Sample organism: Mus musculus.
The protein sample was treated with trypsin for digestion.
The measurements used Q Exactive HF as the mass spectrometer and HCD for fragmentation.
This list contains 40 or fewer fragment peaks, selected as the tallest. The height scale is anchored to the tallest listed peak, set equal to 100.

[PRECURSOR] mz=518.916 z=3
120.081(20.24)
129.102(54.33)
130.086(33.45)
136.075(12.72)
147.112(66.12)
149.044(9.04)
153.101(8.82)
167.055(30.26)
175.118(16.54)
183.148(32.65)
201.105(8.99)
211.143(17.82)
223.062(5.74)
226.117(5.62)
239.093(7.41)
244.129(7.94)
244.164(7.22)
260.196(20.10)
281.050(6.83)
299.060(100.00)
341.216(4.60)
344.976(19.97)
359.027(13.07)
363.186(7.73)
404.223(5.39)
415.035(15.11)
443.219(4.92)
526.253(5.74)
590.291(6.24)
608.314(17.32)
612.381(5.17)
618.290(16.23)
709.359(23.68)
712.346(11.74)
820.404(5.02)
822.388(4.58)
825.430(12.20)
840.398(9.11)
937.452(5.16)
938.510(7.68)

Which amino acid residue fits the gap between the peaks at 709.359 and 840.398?
Delta = 131.039; match: methionine (M) (residue mass 131.040).

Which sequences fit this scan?
1. KDSGMVPMTGFTQR: 0.99

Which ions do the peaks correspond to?
120.08: Imm-F | 175.12: y1 | 226.12: b2-H2O | 244.13: b2 | 404.22: y3 | 590.29: a6 | 608.31: y5 | 618.29: b6 | 709.36: y6 | 822.39: y7-H2O | 840.40: y7 | 937.45: y8

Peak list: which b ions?
b2 and b6.

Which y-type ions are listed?
y1, y3, y5, y6, y7 and y8.

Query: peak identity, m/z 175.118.
m/z 175.118 corresponds to y1, i.e. the last residue (R), charge 1+.

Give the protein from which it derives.
Muskelin (Mkln1, O89050), residues 504 to 517.